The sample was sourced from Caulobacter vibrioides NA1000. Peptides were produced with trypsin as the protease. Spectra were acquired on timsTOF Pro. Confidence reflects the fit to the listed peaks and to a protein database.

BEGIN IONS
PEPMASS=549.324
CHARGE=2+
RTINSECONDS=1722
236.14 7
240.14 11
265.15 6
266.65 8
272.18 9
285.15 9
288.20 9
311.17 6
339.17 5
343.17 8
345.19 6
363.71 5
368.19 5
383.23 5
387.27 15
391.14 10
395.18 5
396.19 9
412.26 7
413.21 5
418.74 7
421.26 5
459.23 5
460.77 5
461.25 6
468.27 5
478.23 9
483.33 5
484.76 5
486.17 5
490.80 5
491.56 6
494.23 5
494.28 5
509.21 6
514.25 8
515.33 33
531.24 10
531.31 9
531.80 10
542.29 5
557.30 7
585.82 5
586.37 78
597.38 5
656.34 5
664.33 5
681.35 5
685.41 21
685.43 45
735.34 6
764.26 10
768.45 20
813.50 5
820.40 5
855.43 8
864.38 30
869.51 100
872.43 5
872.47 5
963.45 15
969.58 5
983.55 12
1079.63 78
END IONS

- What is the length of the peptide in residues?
  10 residues long.

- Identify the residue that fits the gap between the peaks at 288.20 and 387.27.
  The observed gap, 99.07, agrees with the residue mass of valine (V), 99.07.

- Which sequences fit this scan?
  QVGQVAQVLR
ID confidence: 0.99

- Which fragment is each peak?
  288.20 y2, 387.27 y3, 515.33 y4, 586.37 y5, 685.43 y6, 813.50 y7, 969.58 y9, 285.15 b3, 413.21 b4, 412.26 int AQVL

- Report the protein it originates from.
  RarD family membrane permease (CCNA_00254, A0A0H3C451), residues 64 to 73.

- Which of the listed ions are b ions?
  b3 and b4.

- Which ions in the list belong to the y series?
  y2, y3, y4, y5, y6, y7 and y9.

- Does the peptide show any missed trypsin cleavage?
  Missed cleavages: none.